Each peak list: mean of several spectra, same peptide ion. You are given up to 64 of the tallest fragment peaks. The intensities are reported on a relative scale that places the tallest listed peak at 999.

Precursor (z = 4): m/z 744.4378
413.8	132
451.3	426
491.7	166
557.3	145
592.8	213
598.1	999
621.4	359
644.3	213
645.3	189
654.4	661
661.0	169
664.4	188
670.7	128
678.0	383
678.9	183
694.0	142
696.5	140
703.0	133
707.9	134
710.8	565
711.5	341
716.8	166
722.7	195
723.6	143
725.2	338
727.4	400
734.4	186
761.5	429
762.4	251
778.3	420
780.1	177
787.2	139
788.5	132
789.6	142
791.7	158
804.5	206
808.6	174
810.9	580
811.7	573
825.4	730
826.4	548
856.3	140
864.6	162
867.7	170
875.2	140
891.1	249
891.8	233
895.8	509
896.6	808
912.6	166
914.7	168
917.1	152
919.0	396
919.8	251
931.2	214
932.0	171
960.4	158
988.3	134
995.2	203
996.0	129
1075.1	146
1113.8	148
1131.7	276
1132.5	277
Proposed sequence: [iTRAQ8plex]-LLLSPTALAGIVTLLHAC[Carbamidomethyl]LDM[Oxidation]K[iTRAQ8plex] - 99%
Matched intensity: 33% | From protein: 26S proteasome non-ATPase regulatory subunit 2 homolog B (RPN1B, Q6XJG8) | Residues: 768-789 | Species: Arabidopsis thaliana | Order not shown by the fragments: L1-L3, S4-A7, H16-A17, D20-M21
Peak assignments: y4^2+ 413.8, y1 451.3, y14^3+ or b10^2+ 621.4, b3 644.3, y8^2+ 654.4, b11^2+ 678.0, b12^2+ 727.4, y10^2+ 761.5, b13^2+ 778.3, y11^2+ 810.9, y12^2+ 867.7, b15^2+ 891.1, y13^2+ 895.8, y15^2+ 988.3, b17^2+ 995.2, b18^2+ 1075.1, b8 1113.8, b19^2+ 1131.7

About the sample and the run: The sample was prepared from Arabidopsis thaliana. The peptide ions were fragmented by CID. MS2 resolution: low (0.5 m/z tolerance).